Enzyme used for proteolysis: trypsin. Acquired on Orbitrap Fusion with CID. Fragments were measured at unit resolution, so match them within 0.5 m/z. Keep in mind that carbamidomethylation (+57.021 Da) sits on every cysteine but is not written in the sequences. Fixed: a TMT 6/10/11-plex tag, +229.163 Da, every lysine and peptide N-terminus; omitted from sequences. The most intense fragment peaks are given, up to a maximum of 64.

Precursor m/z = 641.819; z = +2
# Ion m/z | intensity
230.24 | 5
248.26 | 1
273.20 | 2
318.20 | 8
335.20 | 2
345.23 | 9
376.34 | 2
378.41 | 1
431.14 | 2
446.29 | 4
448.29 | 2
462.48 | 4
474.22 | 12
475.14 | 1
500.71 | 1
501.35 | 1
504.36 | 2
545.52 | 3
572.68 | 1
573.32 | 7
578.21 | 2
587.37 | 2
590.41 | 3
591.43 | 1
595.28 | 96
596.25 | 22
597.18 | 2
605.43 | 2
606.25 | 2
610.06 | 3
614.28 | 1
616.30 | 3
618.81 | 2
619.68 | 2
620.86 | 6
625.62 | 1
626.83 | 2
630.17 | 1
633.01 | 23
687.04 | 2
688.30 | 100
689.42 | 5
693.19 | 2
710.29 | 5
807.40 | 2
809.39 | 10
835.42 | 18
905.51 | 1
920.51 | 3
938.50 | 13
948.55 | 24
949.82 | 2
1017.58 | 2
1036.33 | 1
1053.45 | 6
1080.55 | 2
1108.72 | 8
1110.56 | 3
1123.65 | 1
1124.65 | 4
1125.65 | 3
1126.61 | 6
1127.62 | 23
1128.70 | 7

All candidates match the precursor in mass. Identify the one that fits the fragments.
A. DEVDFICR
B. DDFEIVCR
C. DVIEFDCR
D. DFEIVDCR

A, DEVDFICR.

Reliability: 0.99
Assigned peaks: {"688.30": "b4", "595.28": "y4", "948.55": "b6", "633.01": "precursor-H2O++", "596.25": "y4 M+1", "835.42": "b5", "938.50": "y7", "474.22": "b2", "809.39": "y6", "345.23": "b1", "1108.72": "b7", "318.20": "y2-NH3", "573.32": "b3", "710.29": "y5", "689.42": "b4 M+1", "446.29": "a2", "448.29": "y3", "1080.55": "a7", "335.20": "y2", "578.21": "y4-NH3", "475.14": "b2 M+1"}